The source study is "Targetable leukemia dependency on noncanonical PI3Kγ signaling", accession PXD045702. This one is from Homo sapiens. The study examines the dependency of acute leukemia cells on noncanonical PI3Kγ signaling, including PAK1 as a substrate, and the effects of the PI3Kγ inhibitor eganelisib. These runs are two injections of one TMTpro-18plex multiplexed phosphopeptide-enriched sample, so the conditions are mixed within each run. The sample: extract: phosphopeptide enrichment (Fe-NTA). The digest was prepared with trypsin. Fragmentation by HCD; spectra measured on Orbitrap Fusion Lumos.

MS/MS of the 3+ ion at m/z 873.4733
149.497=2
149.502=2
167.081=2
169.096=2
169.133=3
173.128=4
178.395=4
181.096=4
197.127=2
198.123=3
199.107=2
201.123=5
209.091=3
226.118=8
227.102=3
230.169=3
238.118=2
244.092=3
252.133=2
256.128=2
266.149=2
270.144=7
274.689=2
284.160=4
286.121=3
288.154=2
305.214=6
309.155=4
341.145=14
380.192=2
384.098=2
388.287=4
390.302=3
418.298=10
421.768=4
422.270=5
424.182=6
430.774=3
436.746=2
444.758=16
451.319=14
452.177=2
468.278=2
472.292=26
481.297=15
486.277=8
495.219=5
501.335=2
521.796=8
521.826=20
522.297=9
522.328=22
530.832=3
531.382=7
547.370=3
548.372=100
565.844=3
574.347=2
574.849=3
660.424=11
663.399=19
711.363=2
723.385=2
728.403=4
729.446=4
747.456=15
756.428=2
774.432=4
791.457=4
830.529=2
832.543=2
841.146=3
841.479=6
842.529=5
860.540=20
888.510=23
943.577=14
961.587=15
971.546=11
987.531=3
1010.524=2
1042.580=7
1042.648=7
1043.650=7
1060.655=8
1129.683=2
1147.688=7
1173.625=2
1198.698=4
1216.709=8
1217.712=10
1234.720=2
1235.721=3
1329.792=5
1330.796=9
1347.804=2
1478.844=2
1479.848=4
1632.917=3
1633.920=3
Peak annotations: 173.128 -> internal SI-CO; 198.123 -> internal PQ-CO; 201.123 -> internal SI; 226.118 -> internal PQ; 244.092 -> internal QD; 270.144 -> internal TVS-H2O; 274.689 -> y2 2+; 288.154 -> internal TVS; 305.214 -> intact tag; 341.145 -> internal PQD; 384.098 -> internal MAT(+79.97); 390.302 -> a1; 418.298 -> b1; 444.758 -> y5 2+; 451.319 -> y1; 486.277 -> y6-H3PO4 2+; 521.796 -> y7-H3PO4 2+; 522.297 -> y7-H3PO4 2+ isotope; 531.382 -> b2; 548.372 -> y2; 660.424 -> b3; 663.399 -> y3; 729.446 -> b4-H2O; 747.456 -> b4; 774.432 -> y4-NH3; 791.457 -> y4; 832.543 -> a5; 842.529 -> b5-H2O; 860.540 -> b5; 888.510 -> y5; 943.577 -> b6-H2O; 961.587 -> b6; 971.546 -> y6-H3PO4; 1042.580 -> y7-H3PO4; 1042.648 -> b7-H2O; 1043.650 -> b7-H2O isotope; 1060.655 -> b7; 1129.683 -> b8-H2O; 1147.688 -> b8; 1173.625 -> y8-H3PO4; 1216.709 -> b9-H2O; 1217.712 -> b9-H2O isotope; 1234.720 -> b9; 1235.721 -> b9 isotope; 1329.792 -> b10-H2O; 1347.804 -> b10; 1478.844 -> b11; 1632.917 -> b13-H3PO4; 1633.920 -> b13-H3PO4 isotope
Sequences that fit:
1. (+304.21)-ILESITVSSLMAT(+79.97)PQDPK(+304.21) (0.99)
Theoretical neutral mass: 2617.3935 Da | Precursor mass error: +1.7 ppm | Explained intensity: 67% | Bonds covered: 16 of 17 | Species: Homo sapiens | Precursor neutral mass: 2617.398 Da | Residues whose order the peaks leave open: A12-T13